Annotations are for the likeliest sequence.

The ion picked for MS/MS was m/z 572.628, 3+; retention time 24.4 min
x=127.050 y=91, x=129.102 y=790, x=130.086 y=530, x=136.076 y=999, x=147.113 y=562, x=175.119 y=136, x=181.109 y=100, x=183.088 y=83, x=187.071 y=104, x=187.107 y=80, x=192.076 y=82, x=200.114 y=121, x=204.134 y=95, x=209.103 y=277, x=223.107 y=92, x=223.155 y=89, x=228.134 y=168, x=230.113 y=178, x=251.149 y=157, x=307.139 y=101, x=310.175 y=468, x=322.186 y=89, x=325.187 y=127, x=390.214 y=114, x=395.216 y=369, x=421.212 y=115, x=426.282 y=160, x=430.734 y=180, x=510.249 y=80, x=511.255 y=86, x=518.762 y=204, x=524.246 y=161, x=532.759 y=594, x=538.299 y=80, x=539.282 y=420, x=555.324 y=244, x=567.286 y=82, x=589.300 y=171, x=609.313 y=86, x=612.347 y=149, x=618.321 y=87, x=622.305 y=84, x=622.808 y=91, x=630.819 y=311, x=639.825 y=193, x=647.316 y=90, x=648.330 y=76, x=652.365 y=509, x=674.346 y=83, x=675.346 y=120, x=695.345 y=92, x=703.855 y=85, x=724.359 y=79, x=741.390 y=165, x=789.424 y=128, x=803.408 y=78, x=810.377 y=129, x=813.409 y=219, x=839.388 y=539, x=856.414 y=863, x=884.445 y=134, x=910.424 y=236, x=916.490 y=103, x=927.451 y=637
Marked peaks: y1-18 = 129.102, y1-17 = 130.086, Imm-Y = 136.076, y1 = 147.113, int(AH-28) = 181.109, int(EG) = 187.071, b1 = 200.114, int(AH) = 209.103, int(HL-28) = 223.155, int(TQ) = 230.113, int(HL) = 251.149, y2 = 310.175, int(AHL) = 322.186, y6^2 = 395.216, y3-17 = 421.212, b3 = 426.282, y7^2 = 430.734, b9-17^2 = 524.246, b9^2 = 532.759, b4-17 = 538.299, y4 = 539.282, b4 = 555.324, b10^2 = 589.300, b5 = 612.347, b11-18^2 = 630.819, b11^2 = 639.825, y5 = 652.365, b12-17^2 = 695.345, b12^2 = 703.855, b6-17 = 724.359, b6 = 741.390, y6 = 789.424, b7-17 = 839.388, b7 = 856.414, b8-17 = 910.424, b8 = 927.451
Interpretation: [Carbamyl]-RLLEGEDAHLTQYK (0.99)
Monoisotopic mass: 1714.8638 Da | Bond coverage: 12 of 13 | Protein: Keratin, type I cytoskeletal 17 (KRT17, Q04695) | Species: Homo sapiens | Stretches of unproven order: none

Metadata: Species: Homo sapiens. Cleavage enzyme: trypsin. Fragmentation method: HCD.